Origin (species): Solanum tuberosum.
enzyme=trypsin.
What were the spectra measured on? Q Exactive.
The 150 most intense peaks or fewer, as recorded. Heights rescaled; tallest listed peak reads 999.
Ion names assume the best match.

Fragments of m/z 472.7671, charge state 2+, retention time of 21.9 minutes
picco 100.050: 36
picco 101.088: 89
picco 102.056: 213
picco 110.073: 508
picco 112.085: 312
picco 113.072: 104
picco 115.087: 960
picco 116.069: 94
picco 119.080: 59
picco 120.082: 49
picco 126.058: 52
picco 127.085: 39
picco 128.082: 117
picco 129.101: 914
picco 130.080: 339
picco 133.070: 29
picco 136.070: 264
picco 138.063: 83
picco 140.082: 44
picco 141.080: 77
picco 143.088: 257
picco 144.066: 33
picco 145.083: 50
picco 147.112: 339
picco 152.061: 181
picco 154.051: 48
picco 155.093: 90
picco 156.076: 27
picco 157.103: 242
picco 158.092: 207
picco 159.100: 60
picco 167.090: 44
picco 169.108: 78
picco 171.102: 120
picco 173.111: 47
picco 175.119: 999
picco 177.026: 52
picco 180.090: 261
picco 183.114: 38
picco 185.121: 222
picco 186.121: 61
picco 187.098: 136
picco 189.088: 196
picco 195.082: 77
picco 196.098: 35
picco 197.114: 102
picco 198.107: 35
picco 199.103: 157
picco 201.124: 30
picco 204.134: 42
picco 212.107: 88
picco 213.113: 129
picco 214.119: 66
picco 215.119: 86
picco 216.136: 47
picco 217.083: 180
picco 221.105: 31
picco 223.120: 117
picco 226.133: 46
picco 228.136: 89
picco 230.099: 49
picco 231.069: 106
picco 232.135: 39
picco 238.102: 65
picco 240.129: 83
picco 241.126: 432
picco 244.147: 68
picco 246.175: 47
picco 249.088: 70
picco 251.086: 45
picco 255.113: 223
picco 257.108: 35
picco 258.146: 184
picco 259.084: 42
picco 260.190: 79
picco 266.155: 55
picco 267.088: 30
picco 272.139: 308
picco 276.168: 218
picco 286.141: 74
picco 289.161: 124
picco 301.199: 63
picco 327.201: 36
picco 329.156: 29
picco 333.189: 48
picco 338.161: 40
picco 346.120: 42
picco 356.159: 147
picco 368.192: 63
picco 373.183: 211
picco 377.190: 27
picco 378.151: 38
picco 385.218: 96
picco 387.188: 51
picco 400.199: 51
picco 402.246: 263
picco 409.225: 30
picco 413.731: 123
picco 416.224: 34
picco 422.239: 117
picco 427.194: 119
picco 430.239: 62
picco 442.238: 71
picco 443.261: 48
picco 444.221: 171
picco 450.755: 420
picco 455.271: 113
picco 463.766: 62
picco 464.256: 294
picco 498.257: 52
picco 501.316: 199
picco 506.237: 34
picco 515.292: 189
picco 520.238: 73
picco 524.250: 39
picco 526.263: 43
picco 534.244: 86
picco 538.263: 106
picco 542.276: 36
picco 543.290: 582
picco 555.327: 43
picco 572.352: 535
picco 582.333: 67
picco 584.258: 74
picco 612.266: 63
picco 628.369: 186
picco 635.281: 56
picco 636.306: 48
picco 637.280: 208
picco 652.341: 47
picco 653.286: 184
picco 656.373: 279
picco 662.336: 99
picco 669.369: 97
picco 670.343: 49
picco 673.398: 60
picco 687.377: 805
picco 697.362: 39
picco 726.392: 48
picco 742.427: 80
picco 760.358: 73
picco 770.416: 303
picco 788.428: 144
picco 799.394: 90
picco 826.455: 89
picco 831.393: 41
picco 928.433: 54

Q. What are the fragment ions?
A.
* 175.119 = y1 +R
* 289.161 = y2 +N
* 402.246 = y3 +I
* 501.316 = y4 +V
* 572.352 = y5 +A
* 687.377 = y6 +D
* 422.239 = y7++ +R
* 373.183 = b3 +TRD
* 444.221 = b4 +A
* 543.290 = b5 +V
* 656.373 = b6 +I
* 770.416 = b7 +N
* 158.092 = y1-NH3
* 272.139 = y2-NH3
* 385.218 = y3-NH3
* 555.327 = y5-NH3
* 669.369 = y6-H2O
* 826.455 = y7-NH3
* 413.731 = y7-NH3++
* 241.126 = b2-NH3
* 356.159 = b3-NH3
* 427.194 = b4-NH3
* 526.263 = b5-NH3
* 416.224 = a4
* 515.292 = a5
* 463.766 = parent-H2O++
* 464.256 = parent-NH3++
* 286.141 = int(DAV)
* 327.201 = int(VIN)
* 442.238 = int(RDAV)

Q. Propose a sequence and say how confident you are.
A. TRDAVINR - 99%

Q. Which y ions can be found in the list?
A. y1, y2, y3, y4, y5, y6 and y7.